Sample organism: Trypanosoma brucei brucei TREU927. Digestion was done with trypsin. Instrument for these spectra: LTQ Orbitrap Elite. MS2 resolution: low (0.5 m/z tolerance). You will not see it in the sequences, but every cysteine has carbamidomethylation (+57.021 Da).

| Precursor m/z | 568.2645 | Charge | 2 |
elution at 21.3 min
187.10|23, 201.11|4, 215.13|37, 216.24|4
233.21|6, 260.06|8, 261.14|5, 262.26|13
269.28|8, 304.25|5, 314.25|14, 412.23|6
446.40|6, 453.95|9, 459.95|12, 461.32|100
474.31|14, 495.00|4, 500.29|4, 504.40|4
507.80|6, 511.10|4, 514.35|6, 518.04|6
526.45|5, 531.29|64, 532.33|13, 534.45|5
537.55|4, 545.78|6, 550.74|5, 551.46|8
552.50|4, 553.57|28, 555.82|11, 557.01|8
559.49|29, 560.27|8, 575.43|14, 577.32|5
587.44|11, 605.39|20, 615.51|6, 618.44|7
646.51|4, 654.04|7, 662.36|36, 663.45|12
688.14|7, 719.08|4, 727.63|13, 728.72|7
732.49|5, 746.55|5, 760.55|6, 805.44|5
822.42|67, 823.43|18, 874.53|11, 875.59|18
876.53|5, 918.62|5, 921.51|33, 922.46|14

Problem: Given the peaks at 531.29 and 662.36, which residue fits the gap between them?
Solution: The gap equals 131.07 and corresponds to methionine (M), which has a residue mass of 131.04.

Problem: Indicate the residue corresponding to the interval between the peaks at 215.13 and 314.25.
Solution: The two peaks differ by 99.12; this matches valine (V), residue mass 99.07.

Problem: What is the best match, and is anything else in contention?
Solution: TLVCMPGDSR (prob. 99%)

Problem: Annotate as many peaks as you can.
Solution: 187.10 [a2] | 215.13 [b2] | 262.26 [y2] | 314.25 [b3] | 446.40 [a4] | 461.32 [y8 2+] | 474.31 [b4] | 514.35 [y5-NH3] | 531.29 [y5] | 532.33 [y5 iso1] | 559.49 [parent-H2O 2+] | 577.32 [a5] | 587.44 [b5-H2O] | 605.39 [b5] | 662.36 [y6] | 663.45 [y6 iso1] | 805.44 [y7-NH3] | 822.42 [y7] | 823.43 [y7 iso1] | 874.53 [b8] | 921.51 [y8] | 922.46 [y8 iso1]

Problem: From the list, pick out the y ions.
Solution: y2, y5, y6, y7 and y8.

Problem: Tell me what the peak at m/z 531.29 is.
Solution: The annotation at m/z 531.29 is y5, which stands for the last 5 residues (PGDSR), charge 1+.

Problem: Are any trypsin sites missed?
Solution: None.

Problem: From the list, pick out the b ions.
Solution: b2, b3, b4, b5 and b8.